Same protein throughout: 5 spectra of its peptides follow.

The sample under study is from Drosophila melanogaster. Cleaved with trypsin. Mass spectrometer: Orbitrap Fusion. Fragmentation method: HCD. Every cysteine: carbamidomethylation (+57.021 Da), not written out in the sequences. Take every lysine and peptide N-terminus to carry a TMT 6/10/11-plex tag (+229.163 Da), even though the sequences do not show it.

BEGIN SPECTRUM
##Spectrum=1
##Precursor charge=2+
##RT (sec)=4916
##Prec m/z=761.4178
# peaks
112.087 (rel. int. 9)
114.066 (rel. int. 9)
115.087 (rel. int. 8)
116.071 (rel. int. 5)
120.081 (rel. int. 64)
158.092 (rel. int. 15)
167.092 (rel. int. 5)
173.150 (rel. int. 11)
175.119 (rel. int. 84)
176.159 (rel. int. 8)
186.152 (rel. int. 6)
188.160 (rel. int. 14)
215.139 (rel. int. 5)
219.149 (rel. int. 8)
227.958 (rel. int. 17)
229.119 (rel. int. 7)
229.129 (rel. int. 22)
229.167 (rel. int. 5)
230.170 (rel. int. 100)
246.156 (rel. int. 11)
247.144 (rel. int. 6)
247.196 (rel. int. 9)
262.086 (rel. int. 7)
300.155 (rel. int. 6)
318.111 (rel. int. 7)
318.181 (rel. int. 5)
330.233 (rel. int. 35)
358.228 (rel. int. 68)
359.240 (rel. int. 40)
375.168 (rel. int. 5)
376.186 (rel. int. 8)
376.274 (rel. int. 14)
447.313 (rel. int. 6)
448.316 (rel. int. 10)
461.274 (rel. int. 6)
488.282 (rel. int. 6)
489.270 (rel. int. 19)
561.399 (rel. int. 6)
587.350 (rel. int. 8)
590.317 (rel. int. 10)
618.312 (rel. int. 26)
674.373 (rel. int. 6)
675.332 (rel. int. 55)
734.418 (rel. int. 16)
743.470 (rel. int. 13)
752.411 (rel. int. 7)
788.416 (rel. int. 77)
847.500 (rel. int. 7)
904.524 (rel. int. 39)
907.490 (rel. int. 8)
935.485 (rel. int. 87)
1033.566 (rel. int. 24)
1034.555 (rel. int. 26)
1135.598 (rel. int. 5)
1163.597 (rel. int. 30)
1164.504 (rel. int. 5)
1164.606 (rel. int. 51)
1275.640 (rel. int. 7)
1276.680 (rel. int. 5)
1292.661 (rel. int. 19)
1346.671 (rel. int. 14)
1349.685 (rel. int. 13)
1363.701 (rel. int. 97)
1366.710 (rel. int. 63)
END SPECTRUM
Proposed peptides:
1) QMEGIFVEIAR | near certain
Ion assignments: 112.087 imm(R-NH3), 120.081 imm(F), 158.092 y1-NH3, 175.119 y1, 219.149 int. FV-CO, 229.119 int. VE, 229.129 y2-NH3, 230.170 whole tag, 246.156 y2, 247.144 int. FV, 300.155 int. EGI, 318.111 int. MEG, 318.181 int. GIF, 330.233 a1, 358.228 b1, 359.240 y3, 376.186 int. FVE, 461.274 a2, 488.282 y4, 489.270 b2, 587.350 y5, 590.317 a3, 618.312 b3, 675.332 b4, 734.418 y6, 752.411 parent-H2O++, 788.416 b5, 847.500 y7, 904.524 y8, 907.490 a6, 935.485 b6, 1033.566 y9, 1034.555 b7, 1135.598 a8, 1163.597 b8, 1164.606 y10, 1276.680 b9

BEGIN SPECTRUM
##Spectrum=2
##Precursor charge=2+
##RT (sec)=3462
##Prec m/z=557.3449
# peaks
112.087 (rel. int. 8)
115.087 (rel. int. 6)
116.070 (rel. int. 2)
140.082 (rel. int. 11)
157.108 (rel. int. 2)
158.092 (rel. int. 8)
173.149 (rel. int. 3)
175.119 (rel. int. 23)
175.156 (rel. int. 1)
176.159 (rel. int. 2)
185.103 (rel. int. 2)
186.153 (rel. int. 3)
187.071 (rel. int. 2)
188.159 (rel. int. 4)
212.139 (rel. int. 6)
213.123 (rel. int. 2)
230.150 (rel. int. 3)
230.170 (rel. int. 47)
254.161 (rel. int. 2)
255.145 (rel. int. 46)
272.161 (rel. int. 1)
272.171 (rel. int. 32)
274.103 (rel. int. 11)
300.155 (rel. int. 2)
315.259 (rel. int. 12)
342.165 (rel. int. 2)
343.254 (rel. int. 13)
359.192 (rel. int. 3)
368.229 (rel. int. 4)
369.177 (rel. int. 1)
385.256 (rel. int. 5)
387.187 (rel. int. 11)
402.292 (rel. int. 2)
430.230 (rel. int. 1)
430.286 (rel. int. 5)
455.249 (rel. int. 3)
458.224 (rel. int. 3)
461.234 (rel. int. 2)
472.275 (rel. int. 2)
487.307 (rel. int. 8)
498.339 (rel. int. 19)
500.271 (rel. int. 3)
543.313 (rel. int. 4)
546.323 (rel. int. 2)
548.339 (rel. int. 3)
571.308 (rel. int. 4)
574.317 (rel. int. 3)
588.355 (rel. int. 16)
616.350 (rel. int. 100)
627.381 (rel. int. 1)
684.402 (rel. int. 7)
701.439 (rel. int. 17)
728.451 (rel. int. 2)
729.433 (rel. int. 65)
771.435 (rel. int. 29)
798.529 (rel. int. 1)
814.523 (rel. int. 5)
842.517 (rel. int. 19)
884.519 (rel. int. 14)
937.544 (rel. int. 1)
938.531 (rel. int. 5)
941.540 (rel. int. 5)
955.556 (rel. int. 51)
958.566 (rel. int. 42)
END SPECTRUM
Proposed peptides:
1) LSGEIIPR | near certain
Ion assignments: 112.087 imm(R-NH3), 157.108 y1-H2O, 158.092 y1-NH3, 175.119 y1, 187.071 int. GE, 230.170 whole tag, 254.161 y2-H2O, 255.145 y2-NH3, 272.171 y2, 274.103 int. SGE, 300.155 int. GEI, 315.259 a1, 343.254 b1, 368.229 y3-NH3, 385.256 y3, 387.187 int. SGEI, 402.292 a2, 430.286 b2, 487.307 b3, 498.339 y4, 548.339 parent-H2O++, 588.355 a4, 616.350 b4, 627.381 y5, 684.402 y6, 701.439 a5, 729.433 b5, 771.435 y7, 814.523 a6, 842.517 b6

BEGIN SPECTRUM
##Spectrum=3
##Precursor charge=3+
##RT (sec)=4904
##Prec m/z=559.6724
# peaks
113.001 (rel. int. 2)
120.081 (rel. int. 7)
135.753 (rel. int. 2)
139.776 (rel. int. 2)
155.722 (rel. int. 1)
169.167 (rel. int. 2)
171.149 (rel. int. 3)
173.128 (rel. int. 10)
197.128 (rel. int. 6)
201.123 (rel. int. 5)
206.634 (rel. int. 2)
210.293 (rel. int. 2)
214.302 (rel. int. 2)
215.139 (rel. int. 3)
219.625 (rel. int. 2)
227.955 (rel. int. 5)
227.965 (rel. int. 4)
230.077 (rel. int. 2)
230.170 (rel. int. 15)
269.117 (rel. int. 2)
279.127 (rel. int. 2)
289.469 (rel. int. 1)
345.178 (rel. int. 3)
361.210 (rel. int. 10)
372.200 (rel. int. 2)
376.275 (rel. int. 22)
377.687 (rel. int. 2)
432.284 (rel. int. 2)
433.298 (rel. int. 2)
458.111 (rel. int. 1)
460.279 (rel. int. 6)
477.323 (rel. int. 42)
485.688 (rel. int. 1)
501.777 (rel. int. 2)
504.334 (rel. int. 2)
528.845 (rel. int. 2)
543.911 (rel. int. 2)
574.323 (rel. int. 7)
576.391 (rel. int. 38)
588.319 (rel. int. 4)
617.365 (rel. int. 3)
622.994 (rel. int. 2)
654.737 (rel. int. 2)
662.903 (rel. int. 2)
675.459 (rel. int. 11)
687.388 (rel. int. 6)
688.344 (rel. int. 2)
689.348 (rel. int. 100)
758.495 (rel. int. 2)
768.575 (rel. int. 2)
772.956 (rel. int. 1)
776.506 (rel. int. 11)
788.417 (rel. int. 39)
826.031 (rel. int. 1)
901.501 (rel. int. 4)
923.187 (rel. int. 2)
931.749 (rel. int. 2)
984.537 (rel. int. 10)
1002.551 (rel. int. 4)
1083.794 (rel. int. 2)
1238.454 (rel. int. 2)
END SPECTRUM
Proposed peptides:
1) MVNDVITVVTK | near certain
Ion assignments: 173.128 int. TV-CO, 197.128 int. IT-H2O, 201.123 int. TV, 215.139 int. IT, 230.077 int. ND, 230.170 whole tag, 361.210 b1, 376.275 y1, 432.284 a2, 460.279 b2, 477.323 y2, 574.323 b3, 576.391 y3, 675.459 y4, 689.348 b4, 758.495 y5-H2O, 776.506 y5, 788.417 b5, 901.501 b6, 984.537 b7-H2O, 1002.551 b7

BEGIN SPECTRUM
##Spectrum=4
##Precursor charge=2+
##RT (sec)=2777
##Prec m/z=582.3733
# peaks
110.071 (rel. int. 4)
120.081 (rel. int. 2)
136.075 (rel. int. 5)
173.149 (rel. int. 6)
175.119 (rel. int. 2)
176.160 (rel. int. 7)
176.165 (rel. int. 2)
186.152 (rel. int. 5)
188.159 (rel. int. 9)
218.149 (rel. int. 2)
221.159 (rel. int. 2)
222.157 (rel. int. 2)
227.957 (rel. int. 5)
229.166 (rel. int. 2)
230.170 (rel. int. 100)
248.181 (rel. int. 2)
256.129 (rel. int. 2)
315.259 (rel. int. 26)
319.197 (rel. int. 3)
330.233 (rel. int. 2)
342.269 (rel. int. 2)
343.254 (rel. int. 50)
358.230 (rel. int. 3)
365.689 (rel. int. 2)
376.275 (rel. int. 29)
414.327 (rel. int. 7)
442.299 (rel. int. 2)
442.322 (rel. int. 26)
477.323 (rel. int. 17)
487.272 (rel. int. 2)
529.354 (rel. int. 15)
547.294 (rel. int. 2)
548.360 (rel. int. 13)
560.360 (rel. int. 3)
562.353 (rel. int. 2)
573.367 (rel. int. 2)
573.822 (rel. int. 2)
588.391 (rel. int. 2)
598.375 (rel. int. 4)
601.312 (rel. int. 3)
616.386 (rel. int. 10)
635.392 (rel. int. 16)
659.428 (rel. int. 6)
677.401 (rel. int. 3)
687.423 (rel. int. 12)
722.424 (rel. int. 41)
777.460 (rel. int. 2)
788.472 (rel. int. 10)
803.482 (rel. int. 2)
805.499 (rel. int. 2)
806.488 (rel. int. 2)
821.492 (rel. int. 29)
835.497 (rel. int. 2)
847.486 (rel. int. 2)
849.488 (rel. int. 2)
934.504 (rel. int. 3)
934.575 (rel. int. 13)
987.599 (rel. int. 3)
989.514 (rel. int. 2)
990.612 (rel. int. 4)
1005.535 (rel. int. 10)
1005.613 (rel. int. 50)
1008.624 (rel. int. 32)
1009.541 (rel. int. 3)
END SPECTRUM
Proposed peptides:
1) LVSSATK | near certain
Ion assignments: 230.170 whole tag, 315.259 a1, 343.254 b1, 376.275 y1, 414.327 a2, 442.322 b2, 477.323 y2, 529.354 b3, 548.360 y3, 573.367 parent-H2O++, 588.391 a4, 598.375 b4-H2O, 616.386 b4, 635.392 y4, 659.428 a5, 687.423 b5, 722.424 y5, 788.472 b6, 803.482 y6-H2O, 821.492 y6

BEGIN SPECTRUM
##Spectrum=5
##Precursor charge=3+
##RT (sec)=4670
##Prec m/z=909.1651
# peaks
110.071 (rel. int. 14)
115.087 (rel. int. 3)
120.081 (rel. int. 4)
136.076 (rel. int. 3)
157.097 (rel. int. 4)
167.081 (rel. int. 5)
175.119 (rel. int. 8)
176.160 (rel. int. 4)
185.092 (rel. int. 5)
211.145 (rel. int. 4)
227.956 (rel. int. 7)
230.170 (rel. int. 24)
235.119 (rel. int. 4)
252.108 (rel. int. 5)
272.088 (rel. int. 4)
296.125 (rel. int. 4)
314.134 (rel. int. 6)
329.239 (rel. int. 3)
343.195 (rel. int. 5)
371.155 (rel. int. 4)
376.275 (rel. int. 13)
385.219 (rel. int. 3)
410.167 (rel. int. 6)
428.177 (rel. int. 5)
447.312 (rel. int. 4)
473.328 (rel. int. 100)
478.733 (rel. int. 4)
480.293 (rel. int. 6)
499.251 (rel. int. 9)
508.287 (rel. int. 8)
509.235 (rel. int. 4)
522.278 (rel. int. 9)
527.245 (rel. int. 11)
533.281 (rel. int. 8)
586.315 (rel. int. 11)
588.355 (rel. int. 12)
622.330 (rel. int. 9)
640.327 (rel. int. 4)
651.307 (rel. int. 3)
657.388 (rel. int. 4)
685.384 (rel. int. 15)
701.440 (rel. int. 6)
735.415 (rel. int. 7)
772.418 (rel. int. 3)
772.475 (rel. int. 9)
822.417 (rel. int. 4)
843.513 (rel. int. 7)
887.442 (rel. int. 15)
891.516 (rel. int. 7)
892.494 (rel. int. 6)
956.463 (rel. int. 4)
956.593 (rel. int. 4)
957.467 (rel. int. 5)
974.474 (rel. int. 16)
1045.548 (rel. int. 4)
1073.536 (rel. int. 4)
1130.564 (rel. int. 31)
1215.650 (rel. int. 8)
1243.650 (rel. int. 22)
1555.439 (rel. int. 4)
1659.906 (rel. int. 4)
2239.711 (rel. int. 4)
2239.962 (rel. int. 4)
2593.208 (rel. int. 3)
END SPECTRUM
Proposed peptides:
1) ANGNVSDSVGIPSEGGVIAAIDPK | near certain
Ion assignments: 157.097 int. VG, 167.081 int. PS-H2O, 185.092 int. PS, 211.145 int. IP, 230.170 whole tag, 296.125 int. PSE-H2O, 314.134 int. PSE, 371.155 int. PSEG, 376.275 y1, 428.177 int. PSEGG, 473.328 y2, 527.245 int. PSEGGV, 586.315 b4, 588.355 y3, 657.388 a5, 685.384 b5, 701.440 y4, 772.418 b6, 772.475 y5, 843.513 y6, 887.442 b7, 956.463 b8-H2O, 956.593 y7, 974.474 b8, 1045.548 a9, 1073.536 b9, 1130.564 b10, 1215.650 a11, 1243.650 b11

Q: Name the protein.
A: DNA damage-binding protein 1 (pic, Q9XYZ5).

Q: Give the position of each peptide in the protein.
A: MVNDVITVVTK (93-103), ANGNVSDSVGIPSEGGVIAAIDPK (104-127), LVSSATK (477-483), LSGEIIPR (581-588), QMEGIFVEIAR (938-948).

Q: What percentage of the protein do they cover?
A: Coverage = 61/1140 residues = 5%.